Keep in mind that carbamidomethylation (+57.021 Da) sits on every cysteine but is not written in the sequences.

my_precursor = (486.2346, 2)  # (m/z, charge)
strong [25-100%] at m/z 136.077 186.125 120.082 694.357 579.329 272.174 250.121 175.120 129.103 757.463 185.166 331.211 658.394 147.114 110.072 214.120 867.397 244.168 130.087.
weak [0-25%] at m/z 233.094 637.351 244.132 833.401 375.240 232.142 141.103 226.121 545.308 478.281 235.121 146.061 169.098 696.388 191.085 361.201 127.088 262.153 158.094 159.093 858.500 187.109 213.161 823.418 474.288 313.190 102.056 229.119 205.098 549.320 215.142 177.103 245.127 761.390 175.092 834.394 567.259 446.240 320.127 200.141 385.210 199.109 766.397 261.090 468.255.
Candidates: {"NYDGFLSR": "very strong"}
Modified residues: none | Error: +3.9 ppm | Matched intensity: 33% | Protein match: acid phosphatase (101745576, A0A8R2AJB4) | Organism: Bombyx mori | Observed mass: 970.455 Da | Order taken from the database: N1-Y2, G4-F5
Labelled peaks: 175.12 (y1), 262.15 (y2), 375.24 (y3), 579.33 (y5), 694.36 (y6), 158.09 (y1-NH3), 245.13 (y2-NH3), 261.09 (b2-NH3), 250.12 (a2), 320.13 (internal DGF), 120.08 (imm(F)), 136.08 (imm(Y))
Further peaks fit a co-eluting peptide: M[Oxidation]GEYIWR [z=2] - 361.20 (y2), 474.29 (y3), 637.35 (y4), 766.40 (y5), 823.42 (y6)

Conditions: Organism of origin: Bombyx mori. Sample details: material: whole animal; time: egg, freshly laid (white); stage: egg. Peptides were generated by digestion with trypsin. For these measurements the instrument was Orbitrap Exploris 480 and fragmentation was done by HCD.